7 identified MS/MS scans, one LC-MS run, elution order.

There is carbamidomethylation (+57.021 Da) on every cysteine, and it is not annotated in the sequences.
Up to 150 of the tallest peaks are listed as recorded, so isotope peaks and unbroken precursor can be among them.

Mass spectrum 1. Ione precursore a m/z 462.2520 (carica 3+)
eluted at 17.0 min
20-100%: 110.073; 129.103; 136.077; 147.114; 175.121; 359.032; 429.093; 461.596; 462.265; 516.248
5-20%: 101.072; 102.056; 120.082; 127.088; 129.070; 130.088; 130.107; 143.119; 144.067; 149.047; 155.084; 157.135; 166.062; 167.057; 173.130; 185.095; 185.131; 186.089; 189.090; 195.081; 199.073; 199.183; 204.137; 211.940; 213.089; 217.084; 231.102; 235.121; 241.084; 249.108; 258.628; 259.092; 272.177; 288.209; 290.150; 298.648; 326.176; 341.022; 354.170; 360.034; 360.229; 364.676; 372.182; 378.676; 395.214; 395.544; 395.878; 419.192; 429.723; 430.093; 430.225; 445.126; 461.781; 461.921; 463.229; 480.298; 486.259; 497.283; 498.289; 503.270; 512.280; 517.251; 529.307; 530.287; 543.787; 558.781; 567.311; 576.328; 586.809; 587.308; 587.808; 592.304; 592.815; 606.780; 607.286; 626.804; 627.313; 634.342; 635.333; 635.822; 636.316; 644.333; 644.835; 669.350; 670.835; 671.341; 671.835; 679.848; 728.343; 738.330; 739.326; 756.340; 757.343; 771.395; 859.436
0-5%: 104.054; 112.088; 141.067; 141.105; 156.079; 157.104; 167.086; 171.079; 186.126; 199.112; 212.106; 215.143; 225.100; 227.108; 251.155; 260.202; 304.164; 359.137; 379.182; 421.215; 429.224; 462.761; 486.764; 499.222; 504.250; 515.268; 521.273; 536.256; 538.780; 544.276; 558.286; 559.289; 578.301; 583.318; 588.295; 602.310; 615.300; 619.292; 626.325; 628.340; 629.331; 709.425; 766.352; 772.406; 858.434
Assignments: y1 = 175.121; y2 = 304.164; y3 = 419.192; y4 = 516.248; y4++ = 258.628; b2 = 186.126; y4-NH3 = 499.222; y5-H2O = 626.325; immonium E = 102.056; immonium R-NH3 = 112.088; y4 isotope = 517.251
Potential peptides:
- KGDNLVNKPDER (fairly confident, 90%)

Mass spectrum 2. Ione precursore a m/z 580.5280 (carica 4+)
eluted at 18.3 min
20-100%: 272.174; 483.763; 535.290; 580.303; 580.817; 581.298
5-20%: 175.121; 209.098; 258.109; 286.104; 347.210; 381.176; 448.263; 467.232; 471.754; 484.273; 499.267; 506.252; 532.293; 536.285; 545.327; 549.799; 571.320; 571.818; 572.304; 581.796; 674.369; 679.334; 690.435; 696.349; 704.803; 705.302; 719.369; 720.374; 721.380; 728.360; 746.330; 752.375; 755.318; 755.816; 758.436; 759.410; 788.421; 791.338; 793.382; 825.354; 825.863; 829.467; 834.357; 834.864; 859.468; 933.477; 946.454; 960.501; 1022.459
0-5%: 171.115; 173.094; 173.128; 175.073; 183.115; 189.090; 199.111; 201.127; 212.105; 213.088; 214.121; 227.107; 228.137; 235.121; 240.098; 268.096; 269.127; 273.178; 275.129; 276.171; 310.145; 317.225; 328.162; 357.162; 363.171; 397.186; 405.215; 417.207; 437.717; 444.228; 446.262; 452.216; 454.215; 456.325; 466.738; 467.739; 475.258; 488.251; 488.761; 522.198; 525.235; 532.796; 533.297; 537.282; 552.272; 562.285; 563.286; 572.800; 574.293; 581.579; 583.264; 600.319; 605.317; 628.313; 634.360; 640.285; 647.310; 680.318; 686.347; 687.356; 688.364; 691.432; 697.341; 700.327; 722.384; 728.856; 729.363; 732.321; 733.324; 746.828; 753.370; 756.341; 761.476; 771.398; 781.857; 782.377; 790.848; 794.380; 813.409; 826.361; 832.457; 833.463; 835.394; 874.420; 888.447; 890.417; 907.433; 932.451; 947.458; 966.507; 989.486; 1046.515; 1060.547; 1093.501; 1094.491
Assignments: y1 = 175.121; y2 = 276.171; y3 = 347.210; y4 = 448.263; y5 = 535.290; y6 = 634.360; b2 = 227.107; b19++ = 1022.459; b2-H2O = 209.098; b12-H2O++ = 704.803; b13-H2O++ = 755.318; b14-H2O++ = 790.848; b14-NH3++ = 791.338; b15-H2O++ = 834.357; a2 = 199.111; b12-H2O++ isotope = 705.302; b13-H2O++ isotope = 755.816; b15-H2O++ isotope = 834.864
Potential peptides:
- EPLTMHSDREDDTASVSTATR (fairly confident, 90%)

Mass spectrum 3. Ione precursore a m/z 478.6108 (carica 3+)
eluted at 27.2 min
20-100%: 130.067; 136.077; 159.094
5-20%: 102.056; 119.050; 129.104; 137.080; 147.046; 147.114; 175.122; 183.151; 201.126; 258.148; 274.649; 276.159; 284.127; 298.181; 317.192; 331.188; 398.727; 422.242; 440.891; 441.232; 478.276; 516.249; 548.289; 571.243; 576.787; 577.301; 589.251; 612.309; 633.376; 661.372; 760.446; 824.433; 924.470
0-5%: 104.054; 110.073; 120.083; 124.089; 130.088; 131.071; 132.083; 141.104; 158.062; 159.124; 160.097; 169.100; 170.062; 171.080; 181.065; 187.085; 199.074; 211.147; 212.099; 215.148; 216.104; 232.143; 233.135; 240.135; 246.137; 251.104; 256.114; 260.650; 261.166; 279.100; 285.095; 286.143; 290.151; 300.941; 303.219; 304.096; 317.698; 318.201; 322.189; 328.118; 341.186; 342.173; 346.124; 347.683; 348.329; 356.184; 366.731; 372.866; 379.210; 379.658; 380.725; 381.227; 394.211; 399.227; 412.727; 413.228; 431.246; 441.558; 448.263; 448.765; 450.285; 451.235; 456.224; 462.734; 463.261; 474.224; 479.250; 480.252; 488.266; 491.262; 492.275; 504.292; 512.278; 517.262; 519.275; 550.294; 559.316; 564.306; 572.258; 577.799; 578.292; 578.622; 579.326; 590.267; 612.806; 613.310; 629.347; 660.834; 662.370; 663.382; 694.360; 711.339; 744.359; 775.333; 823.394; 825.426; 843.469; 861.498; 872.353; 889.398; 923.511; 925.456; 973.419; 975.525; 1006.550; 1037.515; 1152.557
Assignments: y1 = 175.122; b3 = 322.189; b5 = 550.294; b6 = 663.382; b7 = 760.446; b7++ = 380.725; b9 = 975.525; b9++ = 488.266; y9-NH3++ = 548.289; immonium E = 102.056; immonium H = 110.073; b7++ isotope = 381.227
Potential peptides:
- ALHVELPSQQRR (fairly confident, 90%)

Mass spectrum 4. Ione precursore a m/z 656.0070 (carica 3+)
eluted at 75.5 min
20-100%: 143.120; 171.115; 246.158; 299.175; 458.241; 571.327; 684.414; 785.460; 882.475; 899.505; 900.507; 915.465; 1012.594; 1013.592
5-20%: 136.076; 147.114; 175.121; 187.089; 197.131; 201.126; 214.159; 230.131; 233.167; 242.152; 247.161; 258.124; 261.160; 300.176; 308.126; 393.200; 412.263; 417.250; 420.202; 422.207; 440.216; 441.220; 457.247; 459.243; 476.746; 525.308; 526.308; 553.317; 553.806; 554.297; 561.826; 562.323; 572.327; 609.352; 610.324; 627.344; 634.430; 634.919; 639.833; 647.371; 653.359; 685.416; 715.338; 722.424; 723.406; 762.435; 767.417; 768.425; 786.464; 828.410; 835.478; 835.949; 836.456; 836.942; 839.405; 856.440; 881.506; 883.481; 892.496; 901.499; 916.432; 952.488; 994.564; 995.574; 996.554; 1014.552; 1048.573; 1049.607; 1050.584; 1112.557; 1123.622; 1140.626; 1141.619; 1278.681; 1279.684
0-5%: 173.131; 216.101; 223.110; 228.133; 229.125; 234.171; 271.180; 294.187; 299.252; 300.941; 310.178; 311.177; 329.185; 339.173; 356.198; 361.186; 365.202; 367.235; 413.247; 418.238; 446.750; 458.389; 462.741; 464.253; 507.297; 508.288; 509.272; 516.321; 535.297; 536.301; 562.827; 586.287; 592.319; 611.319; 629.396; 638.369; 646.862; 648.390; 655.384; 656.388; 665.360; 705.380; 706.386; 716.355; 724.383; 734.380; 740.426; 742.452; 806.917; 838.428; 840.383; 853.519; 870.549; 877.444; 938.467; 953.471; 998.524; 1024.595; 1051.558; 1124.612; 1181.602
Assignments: y1 = 147.114; y2 = 310.178; y3 = 457.247; y3++ = 229.125; y4 = 586.287; y5 = 715.338; y6 = 828.410; y7 = 915.465; y7++ = 458.241; b6 = 724.383; b7 = 839.405; b7++ = 420.202; b8 = 952.488; b8++ = 476.746; b9 = 1051.558; y3-NH3 = 440.216; y12-NH3++ = 734.380; immonium Y = 136.076
Potential peptides:
- SKHEEIDLVSLEEFYK (fairly confident, 90%)

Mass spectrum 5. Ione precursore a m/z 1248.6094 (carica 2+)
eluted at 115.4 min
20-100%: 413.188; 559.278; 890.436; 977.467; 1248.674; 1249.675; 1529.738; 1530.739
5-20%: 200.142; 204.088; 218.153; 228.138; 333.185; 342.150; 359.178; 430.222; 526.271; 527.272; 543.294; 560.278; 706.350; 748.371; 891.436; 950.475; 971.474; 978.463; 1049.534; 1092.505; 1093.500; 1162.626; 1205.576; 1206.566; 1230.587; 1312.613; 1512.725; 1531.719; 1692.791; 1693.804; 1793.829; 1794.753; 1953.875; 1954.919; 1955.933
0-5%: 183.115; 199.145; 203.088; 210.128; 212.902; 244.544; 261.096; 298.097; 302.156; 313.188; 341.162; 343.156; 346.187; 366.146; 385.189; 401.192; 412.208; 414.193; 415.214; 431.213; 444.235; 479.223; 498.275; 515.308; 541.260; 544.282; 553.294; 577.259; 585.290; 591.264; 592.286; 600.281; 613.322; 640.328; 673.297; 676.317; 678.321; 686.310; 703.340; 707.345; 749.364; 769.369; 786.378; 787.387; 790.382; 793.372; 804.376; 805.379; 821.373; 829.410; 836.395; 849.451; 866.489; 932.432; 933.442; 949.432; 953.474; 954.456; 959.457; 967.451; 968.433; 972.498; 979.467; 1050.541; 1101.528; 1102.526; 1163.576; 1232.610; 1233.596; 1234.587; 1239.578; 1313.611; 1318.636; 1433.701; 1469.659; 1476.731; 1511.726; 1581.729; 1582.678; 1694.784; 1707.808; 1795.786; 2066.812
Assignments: y2 = 218.153; y3 = 333.185; y5 = 559.278; y6 = 706.350; y7 = 793.372; y8 = 890.436; y9 = 977.467; y10 = 1092.505; y11 = 1205.576; y12 = 1318.636; y14 = 1529.738; y15 = 1692.791; y16 = 1793.829; y17 = 1953.875; b2 = 228.138; b3 = 359.178; b4 = 430.222; b5 = 543.294; b6 = 703.340; b7 = 804.376; b8 = 967.451; y5-H2O = 541.260; y9-H2O = 959.457; y14-H2O = 1511.726; y14-NH3 = 1512.725; y17-H2O++ = 968.433; b2-H2O = 210.128; b3-H2O = 341.162; b3-NH3 = 342.150; b4-H2O = 412.208; b4-NH3 = 413.188; b5-NH3 = 526.271; b6-NH3 = 686.310; b7-H2O = 786.378; b8-H2O = 949.432; a2 = 200.142; a5 = 515.308; precursor-H2O++ = 1239.578; int. MA = 203.088; int. VMA = 302.156; b3-NH3 isotope = 343.156; b4-NH3 isotope = 414.193; b5-NH3 isotope = 527.272; y5 isotope = 560.278; b7-H2O isotope = 787.387; b7 isotope = 805.379; y8 isotope = 891.436; y9 isotope = 978.463; y9 2nd isotope = 979.467; y10 isotope = 1093.500; y14 isotope = 1530.739; y15 isotope = 1693.804
Potential peptides:
- QVMALCTYPNLLDSPSFPEDAK (confident, 99%)

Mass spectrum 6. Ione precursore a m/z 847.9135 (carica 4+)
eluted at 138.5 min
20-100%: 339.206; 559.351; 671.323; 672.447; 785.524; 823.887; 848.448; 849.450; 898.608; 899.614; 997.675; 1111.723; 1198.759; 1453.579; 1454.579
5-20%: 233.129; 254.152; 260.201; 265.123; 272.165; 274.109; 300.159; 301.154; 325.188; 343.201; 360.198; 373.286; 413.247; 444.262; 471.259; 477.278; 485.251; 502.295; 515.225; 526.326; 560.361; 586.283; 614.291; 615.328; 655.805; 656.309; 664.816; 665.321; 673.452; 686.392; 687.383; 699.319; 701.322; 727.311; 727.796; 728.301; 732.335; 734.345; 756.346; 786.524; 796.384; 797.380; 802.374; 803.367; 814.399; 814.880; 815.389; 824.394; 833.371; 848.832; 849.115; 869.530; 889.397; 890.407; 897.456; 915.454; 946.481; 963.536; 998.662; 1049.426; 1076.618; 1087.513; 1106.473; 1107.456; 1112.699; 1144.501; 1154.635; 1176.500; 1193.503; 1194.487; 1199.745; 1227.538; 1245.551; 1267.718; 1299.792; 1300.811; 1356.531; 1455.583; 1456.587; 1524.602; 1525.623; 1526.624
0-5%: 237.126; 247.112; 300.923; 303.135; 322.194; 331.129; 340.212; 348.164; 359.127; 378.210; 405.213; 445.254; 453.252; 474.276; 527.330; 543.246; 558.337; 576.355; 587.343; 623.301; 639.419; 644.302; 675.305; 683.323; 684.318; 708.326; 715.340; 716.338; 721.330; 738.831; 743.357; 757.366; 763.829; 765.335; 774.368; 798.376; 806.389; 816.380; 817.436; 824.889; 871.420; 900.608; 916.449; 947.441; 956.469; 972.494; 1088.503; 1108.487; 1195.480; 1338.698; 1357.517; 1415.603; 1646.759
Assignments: y2 = 322.194; y3 = 485.251; y4 = 614.291; y5 = 671.323; y6 = 802.374; y7 = 889.397; y8 = 1049.426; y10 = 1193.503; y11 = 1356.531; y12 = 1453.579; y12++ = 727.311; y13 = 1524.602; b2 = 265.123; b3 = 378.210; b4 = 477.278; b2-H2O = 247.112; b3-H2O = 360.198; b5-H2O = 558.337; b8-H2O = 817.436; a2 = 237.126; y7 isotope = 890.407; y12 isotope = 1454.579; y12 2nd isotope = 1455.583; y12 3rd isotope = 1456.587
Potential peptides:
- YTIVVSATASDAAPLQYLAPYSGCSMGEYFR (fairly confident, 90%)

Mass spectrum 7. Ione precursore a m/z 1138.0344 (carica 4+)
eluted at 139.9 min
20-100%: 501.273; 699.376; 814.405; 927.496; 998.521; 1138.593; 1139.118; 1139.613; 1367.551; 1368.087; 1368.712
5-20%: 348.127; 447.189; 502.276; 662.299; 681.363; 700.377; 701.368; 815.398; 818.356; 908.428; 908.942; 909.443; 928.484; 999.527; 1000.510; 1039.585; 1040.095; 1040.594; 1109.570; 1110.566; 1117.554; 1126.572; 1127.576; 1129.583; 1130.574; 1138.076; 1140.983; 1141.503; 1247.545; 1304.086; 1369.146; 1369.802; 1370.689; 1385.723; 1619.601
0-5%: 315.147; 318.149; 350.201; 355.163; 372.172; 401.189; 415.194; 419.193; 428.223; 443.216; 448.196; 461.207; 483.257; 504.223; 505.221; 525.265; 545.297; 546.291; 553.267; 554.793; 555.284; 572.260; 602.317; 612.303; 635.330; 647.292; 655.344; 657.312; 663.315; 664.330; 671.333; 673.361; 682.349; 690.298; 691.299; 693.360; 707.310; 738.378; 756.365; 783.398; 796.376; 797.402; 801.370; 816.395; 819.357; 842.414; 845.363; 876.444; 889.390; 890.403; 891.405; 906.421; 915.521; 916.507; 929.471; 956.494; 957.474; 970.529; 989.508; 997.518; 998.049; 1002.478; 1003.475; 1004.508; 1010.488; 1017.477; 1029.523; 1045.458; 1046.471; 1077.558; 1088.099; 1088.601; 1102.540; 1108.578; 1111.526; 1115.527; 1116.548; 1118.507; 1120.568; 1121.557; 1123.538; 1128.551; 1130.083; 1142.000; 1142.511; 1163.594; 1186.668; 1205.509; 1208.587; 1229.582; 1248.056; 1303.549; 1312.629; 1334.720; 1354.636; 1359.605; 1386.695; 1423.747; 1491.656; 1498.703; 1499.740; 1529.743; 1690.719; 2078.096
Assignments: y4 = 501.273; y5 = 602.317; y6 = 699.376; y7 = 814.405; y8 = 927.496; y9 = 998.521; y10 = 1126.572; y11 = 1312.629; y13 = 1498.703; y16++ = 908.428; y28+++ = 1115.527; b3 = 348.127; b4 = 461.207; b5 = 647.292; b8 = 1045.458; b9 = 1205.509; b17++ = 1140.983; b20++ = 1303.549; y4-H2O = 483.257; y6-H2O = 681.363; y6-NH3 = 682.349; y7-H2O = 796.376; y10-H2O = 1108.578; y10-NH3 = 1109.570; y10-H2O++ = 554.793; y10-NH3++ = 555.284; b13-NH3++ = 845.363; int. PQE = 355.163; int. PGYE = 447.189; int. PTPQE = 553.267; int. PGYE isotope = 448.196; y4 isotope = 502.276; y6 isotope = 700.377; y9 isotope = 999.527; y10-NH3 isotope = 1110.566; y10 isotope = 1127.576
Potential peptides:
- SEMIWNFHCWVESWMTRPDLQPGYEGWQALDPTPQEK (fairly confident, 90%)

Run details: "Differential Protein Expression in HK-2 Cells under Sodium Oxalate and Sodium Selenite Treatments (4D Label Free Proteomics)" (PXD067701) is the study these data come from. This one is from Homo sapiens. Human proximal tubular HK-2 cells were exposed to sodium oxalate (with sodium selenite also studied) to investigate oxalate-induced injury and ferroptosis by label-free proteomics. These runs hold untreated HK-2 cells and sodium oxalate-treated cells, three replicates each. Recorded for this sample: strain: HK-2; material: cells. Enzymatic digestion was performed using trypsin. How were the spectra acquired? On Q Exactive, using HCD.